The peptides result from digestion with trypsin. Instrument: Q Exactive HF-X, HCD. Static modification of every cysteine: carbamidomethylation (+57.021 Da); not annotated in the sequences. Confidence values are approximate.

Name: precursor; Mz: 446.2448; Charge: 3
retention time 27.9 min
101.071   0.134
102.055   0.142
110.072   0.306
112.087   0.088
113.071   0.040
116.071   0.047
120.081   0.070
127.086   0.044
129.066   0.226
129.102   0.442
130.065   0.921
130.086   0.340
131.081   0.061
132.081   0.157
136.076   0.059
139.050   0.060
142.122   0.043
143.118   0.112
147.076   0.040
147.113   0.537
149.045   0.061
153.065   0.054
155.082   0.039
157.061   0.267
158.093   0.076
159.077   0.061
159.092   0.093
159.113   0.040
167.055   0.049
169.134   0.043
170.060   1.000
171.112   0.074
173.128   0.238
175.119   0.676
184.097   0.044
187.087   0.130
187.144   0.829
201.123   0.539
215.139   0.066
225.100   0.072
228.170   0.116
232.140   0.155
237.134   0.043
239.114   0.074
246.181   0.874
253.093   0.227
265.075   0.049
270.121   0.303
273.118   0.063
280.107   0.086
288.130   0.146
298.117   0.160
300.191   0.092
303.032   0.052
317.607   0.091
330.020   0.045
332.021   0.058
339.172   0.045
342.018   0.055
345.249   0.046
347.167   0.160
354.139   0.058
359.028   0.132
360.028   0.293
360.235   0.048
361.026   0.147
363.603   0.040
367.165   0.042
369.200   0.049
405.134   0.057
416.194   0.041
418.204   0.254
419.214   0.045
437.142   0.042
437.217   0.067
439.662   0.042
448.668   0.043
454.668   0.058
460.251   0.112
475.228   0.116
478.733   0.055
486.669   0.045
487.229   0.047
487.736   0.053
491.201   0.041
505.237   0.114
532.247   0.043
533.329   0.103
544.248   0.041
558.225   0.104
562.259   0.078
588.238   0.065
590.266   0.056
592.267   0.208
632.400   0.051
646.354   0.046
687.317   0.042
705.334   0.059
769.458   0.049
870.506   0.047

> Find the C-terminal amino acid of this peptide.
Lysine [K].

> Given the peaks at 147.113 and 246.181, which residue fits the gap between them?
A difference of 99.068 is observed; it matches valine (V), residue mass 99.068.

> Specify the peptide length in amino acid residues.
12 amino acid residues.

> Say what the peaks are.
147.113 = y1; 246.181 = y2; 345.249 = y3; 173.128 = y3++; 533.329 = y5; 632.400 = y6; 769.458 = y7; 870.506 = y8; 215.139 = b2; 705.334 = b6; 129.102 = y1-H2O; 130.086 = y1-NH3; 228.170 = y2-H2O; 687.317 = b6-H2O; 437.217 = b8-H2O++; 487.736 = b9-H2O++; 187.144 = a2; 300.191 = int. TVV; 354.139 = int. DHT; 491.201 = int. DHTH; 110.072 = Imm-H

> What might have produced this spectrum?
TLDHTHVSTVVK
Estimated confidence: 99%

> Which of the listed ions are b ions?
b2 and b6.

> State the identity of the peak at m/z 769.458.
What appears at m/z 769.458 is y7, namely the last 7 residues (HVSTVVK), charge 1+.